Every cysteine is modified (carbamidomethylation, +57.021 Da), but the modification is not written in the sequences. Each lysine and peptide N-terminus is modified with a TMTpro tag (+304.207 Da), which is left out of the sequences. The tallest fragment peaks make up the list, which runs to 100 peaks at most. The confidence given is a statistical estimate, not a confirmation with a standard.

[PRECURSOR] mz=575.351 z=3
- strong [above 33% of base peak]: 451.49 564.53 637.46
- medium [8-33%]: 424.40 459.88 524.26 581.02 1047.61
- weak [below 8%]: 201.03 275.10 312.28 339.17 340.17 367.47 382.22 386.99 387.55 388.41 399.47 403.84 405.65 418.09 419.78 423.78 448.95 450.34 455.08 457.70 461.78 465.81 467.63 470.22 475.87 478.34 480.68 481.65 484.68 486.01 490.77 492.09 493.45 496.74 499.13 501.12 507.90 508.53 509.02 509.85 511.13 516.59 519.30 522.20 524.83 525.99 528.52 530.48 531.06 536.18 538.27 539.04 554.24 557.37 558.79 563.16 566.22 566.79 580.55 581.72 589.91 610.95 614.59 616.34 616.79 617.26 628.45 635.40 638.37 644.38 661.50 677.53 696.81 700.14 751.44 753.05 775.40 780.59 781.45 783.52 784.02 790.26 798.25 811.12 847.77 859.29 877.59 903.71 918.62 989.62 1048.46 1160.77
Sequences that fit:
#1 GWLWAEILK (confidence 0.99)
PTMs: only the fixed ones; Molecular formula: C72[13C]14H132N14[15N]4O18; Intensity explained: 64%; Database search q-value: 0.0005; Precursor neutral mass: 1723.031 Da; Order not fixed by the main ion series: G1-L3
Matched peaks: 637.46 (b8^2+); 451.49 (y1); 564.53 (y2); 524.26 (b6^2+); 1047.61 (b6); 581.02 (b7^2+); 459.88 (b5^2+); 424.40 (b4^2+); 661.50 (b3); 918.62 (b5); 677.53 (y3); 403.84 (y4^2+); 530.48 (b2-18); 1048.46 (b6 iso1)

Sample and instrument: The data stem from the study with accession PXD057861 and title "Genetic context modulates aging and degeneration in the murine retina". The sample analysed here came from Mus musculus. The sample was digested using trypsin. The fragmentation method was CID, and the measurements were made on Orbitrap Eclipse. Fragment m/z values are accurate only to about 0.5.